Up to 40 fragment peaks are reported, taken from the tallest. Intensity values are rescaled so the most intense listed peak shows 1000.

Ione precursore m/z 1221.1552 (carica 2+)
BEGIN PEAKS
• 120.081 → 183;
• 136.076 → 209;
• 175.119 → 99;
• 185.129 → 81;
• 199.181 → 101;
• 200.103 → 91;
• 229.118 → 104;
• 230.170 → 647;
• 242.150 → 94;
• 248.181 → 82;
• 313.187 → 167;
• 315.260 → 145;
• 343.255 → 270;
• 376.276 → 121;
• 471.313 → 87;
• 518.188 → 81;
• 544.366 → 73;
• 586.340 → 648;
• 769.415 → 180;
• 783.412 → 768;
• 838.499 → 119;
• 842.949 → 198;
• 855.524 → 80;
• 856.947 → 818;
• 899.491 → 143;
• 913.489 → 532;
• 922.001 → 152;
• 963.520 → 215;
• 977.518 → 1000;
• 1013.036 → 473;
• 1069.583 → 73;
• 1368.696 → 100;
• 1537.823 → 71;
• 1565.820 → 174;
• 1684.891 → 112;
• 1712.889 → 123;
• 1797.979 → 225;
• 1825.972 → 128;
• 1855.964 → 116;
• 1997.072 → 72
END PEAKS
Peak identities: Imm-F at 120.081 | Imm-Y at 136.076 | internal AL at 185.129 | internal QA at 200.103 | internal DL at 229.118 | tag ion at 230.170 | internal IQ at 242.150 | internal IQA at 313.187 | a1 at 315.260 | b1 at 343.255 | b2 at 471.313 | b3 at 586.340 | b11 2+ at 783.412 | b5-NH3 at 838.499 | b5 at 855.524 | b12 2+ at 856.947 | b13 2+ at 913.489 | b14 2+ at 977.518 | b15 2+ at 1013.036 | b16 2+ at 1069.583 | a11 at 1537.823 | b11 at 1565.820 | a12 at 1684.891 | b12 at 1712.889 | a13 at 1797.979 | b13 at 1825.972 | y16 at 1855.964
Match: (+229.16)-IQDLRPFSSYEFIQALLDG
P(correct): 99%
Modifications: a TMT 6/10/11-plex tag on the N-terminus
Molecular formula: C110[13C]4H174N25[15N]O33
Theoretical neutral mass: 2440.2841 Da
Precursor mass error: +4.8 ppm
Explained intensity: 82%
Backbone bonds with an ion: 10 of 18
Source protein: Signal recognition particle receptor FtsY (ftsY, Q31KB7)
Position in protein: 500-518
Taxon: Synechococcus elongatus
Observed mass: 2440.296 Da
Order not shown by the fragments: L4-R5, P6-E11, L17-G19

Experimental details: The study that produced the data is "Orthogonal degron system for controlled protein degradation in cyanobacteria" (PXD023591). Sample origin: Synechococcus elongatus PCC 7942 = FACHB-805. The sample: strain: PCC 7942; method: TMT labelling, nanoLC-MS/MS Q Exactive HF-X, HCD DDA; mixed conditions: uninduced, 2 h induced, 4 h induced degron system (3 replicates each). Proteins were cut into peptides with trypsin.